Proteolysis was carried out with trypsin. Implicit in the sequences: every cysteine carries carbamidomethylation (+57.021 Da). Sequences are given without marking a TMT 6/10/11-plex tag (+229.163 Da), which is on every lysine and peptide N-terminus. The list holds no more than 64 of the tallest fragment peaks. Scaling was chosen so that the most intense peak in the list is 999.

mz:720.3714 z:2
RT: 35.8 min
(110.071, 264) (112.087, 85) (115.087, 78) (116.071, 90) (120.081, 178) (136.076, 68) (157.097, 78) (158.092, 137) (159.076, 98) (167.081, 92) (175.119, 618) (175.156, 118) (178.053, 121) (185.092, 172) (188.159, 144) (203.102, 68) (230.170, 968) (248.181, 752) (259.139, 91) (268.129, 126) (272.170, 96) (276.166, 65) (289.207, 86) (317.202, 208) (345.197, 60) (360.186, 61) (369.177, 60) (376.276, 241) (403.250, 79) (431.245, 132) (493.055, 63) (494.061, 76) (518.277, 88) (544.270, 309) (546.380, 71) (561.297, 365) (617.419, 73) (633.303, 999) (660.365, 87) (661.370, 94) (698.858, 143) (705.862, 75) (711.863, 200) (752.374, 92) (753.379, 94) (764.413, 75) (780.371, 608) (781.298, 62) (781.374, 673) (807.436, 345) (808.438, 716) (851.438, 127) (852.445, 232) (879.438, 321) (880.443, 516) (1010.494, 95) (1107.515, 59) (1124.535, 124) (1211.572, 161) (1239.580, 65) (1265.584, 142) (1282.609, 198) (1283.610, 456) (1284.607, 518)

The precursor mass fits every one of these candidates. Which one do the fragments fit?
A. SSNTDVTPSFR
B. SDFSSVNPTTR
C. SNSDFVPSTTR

Candidate C: SNSDFVPSTTR. Series b and y, matched ions: 3 for A, 4 for B and 11 for C.

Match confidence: near certain, 99%
Ion assignments: immonium R-NH3 at 112.09, immonium F at 120.08, y1-NH3+ at 158.09, y1+ at 175.12, intact tag at 230.17, y2-NH3+ at 259.14, y2+ at 276.17, a1+ at 289.21, b1+ at 317.20, y3-NH3+ at 360.19, a2+ at 403.25, b2+ at 431.25, b3+ at 518.28, y5-NH3+ at 544.27, y5+ at 561.30, b4+ at 633.30, y6+ at 660.37, p-NH3++ at 711.86, a5+ at 752.37, b5+ at 780.37, y7+ at 807.44, b6+ at 879.44